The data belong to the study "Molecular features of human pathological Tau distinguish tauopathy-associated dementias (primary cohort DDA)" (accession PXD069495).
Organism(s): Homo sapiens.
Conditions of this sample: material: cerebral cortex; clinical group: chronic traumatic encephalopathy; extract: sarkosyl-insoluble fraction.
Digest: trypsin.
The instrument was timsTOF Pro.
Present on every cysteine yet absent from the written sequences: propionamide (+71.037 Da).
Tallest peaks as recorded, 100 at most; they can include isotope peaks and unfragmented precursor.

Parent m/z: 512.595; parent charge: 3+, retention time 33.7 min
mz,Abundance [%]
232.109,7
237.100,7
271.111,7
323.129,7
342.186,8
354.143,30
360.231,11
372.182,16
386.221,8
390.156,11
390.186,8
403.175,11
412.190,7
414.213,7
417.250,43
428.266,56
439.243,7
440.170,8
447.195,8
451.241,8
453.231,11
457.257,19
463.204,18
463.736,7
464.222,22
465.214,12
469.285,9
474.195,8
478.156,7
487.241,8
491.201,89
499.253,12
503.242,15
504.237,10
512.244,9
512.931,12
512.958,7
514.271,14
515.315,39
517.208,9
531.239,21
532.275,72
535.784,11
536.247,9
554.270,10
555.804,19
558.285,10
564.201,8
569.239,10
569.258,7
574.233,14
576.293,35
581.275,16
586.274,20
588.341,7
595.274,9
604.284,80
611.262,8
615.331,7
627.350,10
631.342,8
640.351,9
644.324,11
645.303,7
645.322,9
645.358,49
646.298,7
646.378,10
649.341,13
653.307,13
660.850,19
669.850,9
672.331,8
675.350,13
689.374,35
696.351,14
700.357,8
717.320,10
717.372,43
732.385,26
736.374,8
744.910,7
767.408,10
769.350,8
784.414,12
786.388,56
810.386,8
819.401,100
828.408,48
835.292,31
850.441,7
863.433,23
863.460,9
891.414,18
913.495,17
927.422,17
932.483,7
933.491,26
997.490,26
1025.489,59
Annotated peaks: [(360.231, "y4"), (417.250, "y5"), (532.275, "y6"), (645.358, "y7"), (819.401, "y8"), (932.483, "y9"), (649.341, "y12++"), (354.143, "b3"), (491.201, "b4"), (604.284, "b5"), (717.372, "b6"), (891.414, "b7"), (514.271, "y6-H2O"), (627.350, "y7-H2O"), (237.100, "b4-H2O++"), (586.274, "b5-H2O"), (463.204, "a4"), (576.293, "a5"), (689.374, "a6"), (390.156, "int(HDH)")]
First choice: THDHLLCLDGGGVK
Estimated confidence: 99%
Elemental formula: C65H106N20O21S; Calculated monoisotopic mass: 1534.7562 Da; Bonds covered: 9 of 13; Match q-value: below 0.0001; From protein: 85/88 kDa calcium-independent phospholipase A2 (PLA2G6, O60733); Position in protein: 476-489; Taxon: Homo sapiens; Residues the ladder does not order: T1-H2, G11-K14